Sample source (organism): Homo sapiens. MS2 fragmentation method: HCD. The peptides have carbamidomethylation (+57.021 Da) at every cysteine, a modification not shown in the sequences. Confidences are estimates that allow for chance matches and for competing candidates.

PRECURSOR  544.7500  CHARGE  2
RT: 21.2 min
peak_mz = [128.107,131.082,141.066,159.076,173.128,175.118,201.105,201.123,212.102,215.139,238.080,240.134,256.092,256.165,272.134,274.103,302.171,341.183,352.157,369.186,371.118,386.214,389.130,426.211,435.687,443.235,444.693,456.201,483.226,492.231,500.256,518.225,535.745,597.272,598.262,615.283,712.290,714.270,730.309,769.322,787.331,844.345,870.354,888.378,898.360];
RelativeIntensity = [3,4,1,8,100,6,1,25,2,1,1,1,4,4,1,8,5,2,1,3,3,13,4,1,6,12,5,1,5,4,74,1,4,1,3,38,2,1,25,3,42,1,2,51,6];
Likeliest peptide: SLTGDDGGPNR
Confidence in the match: 0.99
Calculated mass: 1087.4894 Da
Cleavages seen: 8 of 10
Taxon: Homo sapiens
Order not shown by the fragments: S1-L2, P9-N10
Annotated peaks:
int. TG-CO: 131.082
int. TG-H2O: 141.066
int. TG: 159.076
a2: 173.128
y1: 175.118
b2: 201.123
int. PN: 212.102
int. LT: 215.139
int. TGD-H2O: 256.092
y2-NH3: 272.134
int. TGD: 274.103
b3: 302.171
b4-H2O: 341.183
y3-NH3: 369.186
y3: 386.214
int. TGDD: 389.130
y4-NH3: 426.211
y9-H2O++: 435.687
y4: 443.235
y9++: 444.693
y5-NH3: 483.226
y10-H2O++: 492.231
y5: 500.256
p-H2O++: 535.745
y6-H2O: 597.272
y6-NH3: 598.262
y6: 615.283
y7: 730.309
y8-H2O: 769.322
y8: 787.331
y9: 888.378